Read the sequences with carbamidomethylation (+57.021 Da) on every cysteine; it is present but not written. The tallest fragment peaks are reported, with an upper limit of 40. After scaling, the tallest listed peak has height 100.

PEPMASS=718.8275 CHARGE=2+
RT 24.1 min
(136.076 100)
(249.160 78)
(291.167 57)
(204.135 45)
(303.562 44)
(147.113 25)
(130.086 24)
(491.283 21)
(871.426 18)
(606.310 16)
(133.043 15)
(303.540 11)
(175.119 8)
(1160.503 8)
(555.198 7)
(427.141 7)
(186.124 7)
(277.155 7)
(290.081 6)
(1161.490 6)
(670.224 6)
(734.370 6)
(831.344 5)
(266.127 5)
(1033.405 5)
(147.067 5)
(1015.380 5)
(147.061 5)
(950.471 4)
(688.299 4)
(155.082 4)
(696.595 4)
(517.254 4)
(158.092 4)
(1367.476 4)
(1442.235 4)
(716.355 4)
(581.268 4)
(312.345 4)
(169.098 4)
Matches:
#1 YICEHQDSISGK (confidence 99%)
Calculated mass: 1435.6402 Da
Mass error: +0.2 ppm
Intensity explained: 78%
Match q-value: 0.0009
Protein match: Albumin (ALB, P35747)
Position in protein: 286-297
Observed mass: 1435.640 Da
Assigned peaks: 130.086 y1-NH3 | 133.043 immonium C(cam) | 136.076 immonium Y | 147.113 y1 | 186.124 y2-H2O | 204.135 y2 | 249.160 a2 | 266.127 internal-HQ | 277.155 b2 | 290.081 internal-CE | 291.167 y3 | 427.141 internal-CEH | 491.283 y5 | 555.198 internal-CEHQ | 606.310 y6 | 716.355 y7-H2O | 734.370 y7 | 831.344 b6 | 871.426 y8 | 1033.405 b8 | 1160.503 y10

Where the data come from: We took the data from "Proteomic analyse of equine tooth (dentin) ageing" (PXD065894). Source organism: Equus caballus. Recorded for this sample: material: dentin. Protease used: trypsin. Which instrument? Q Exactive HF.